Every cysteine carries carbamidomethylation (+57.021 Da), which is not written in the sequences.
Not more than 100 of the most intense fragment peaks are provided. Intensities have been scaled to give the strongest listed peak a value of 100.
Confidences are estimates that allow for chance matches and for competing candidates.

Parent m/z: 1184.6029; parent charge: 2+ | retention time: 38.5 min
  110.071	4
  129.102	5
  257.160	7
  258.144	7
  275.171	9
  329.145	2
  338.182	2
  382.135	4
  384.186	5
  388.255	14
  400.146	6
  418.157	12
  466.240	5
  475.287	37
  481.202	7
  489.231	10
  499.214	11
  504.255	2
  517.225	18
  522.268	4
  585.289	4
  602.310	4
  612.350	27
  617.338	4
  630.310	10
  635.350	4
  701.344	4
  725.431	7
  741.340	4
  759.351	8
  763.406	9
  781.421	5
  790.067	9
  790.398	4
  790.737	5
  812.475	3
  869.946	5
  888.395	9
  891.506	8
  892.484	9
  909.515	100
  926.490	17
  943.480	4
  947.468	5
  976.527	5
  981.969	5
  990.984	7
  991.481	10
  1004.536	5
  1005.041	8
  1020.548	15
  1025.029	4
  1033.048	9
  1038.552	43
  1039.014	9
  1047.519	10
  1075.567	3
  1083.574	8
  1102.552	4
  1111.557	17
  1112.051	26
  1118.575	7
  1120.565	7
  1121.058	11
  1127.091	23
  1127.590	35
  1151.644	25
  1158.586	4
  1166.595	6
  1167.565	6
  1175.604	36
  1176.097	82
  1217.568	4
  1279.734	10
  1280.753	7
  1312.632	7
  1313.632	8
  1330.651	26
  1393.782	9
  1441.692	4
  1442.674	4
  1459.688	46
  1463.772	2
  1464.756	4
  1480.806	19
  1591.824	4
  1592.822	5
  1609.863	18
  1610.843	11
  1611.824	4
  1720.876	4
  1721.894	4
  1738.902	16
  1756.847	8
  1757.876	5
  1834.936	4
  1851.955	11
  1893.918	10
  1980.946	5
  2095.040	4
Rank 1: DSTGGVLEESNKIEPSLHSLQK [high, 99%]
Modified residues: none; Error: -0.2 ppm; Intensity explained: 86%; Species: Homo sapiens; Measured neutral mass: 2367.191 Da
Peak assignments:
m/z 275.171: y2
m/z 388.255: y3
m/z 475.287: y4
m/z 612.350: y5
m/z 725.431: y6
m/z 909.515: y8
m/z 1038.552: y9
m/z 1151.644: y10
m/z 1279.734: y11
m/z 1393.782: y12
m/z 1480.806: y13
m/z 1609.863: y14
m/z 1738.902: y15
m/z 869.946: y15 2+
m/z 926.490: y16 2+
m/z 1004.536: y18 2+
m/z 1033.048: y19 2+
m/z 1083.574: y20 2+
m/z 1127.091: y21 2+
m/z 418.157: b5
m/z 517.225: b6
m/z 630.310: b7
m/z 759.351: b8
m/z 888.395: b9
m/z 1217.568: b12
m/z 1330.651: b13
m/z 1459.688: b14
m/z 1756.847: b17
m/z 1893.918: b18
m/z 947.468: b18 2+
m/z 1980.946: b19
m/z 990.984: b19 2+
m/z 1047.519: b20 2+
m/z 1111.557: b21 2+
m/z 129.102: y1-H2O
m/z 257.160: y2-H2O
m/z 258.144: y2-NH3
m/z 891.506: y8-H2O
m/z 892.484: y8-NH3
m/z 1020.548: y9-H2O
m/z 1463.772: y13-NH3
m/z 1591.824: y14-H2O
m/z 1592.822: y14-NH3
m/z 1720.876: y15-H2O
m/z 1834.936: y16-NH3
m/z 1118.575: y21-NH3 2+
m/z 400.146: b5-H2O
m/z 499.214: b6-H2O
m/z 741.340: b8-H2O
m/z 1312.632: b13-H2O
m/z 1313.632: b13-NH3
m/z 1441.692: b14-H2O
m/z 1442.674: b14-NH3
m/z 981.969: b19-H2O 2+
m/z 1039.014: b20-NH3 2+
m/z 1102.552: b21-H2O 2+
m/z 489.231: a6
m/z 602.310: a7
m/z 1175.604: p-H2O 2+
m/z 1176.097: p-NH3 2+
m/z 338.182: SLH internal
m/z 466.240: HSLQ internal
m/z 522.268: PSLHS internal
m/z 635.350: PSLHSL internal
m/z 110.071: H immonium
m/z 991.481: b19 2+ isotope
m/z 1005.041: y18 2+ isotope
m/z 1112.051: b21 2+ isotope
m/z 1127.590: y21 2+ isotope
m/z 1721.894: y15-H2O isotope

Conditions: The sample originates from Homo sapiens. Proteins were subjected to digestion with trypsin. Fragmentation | HCD.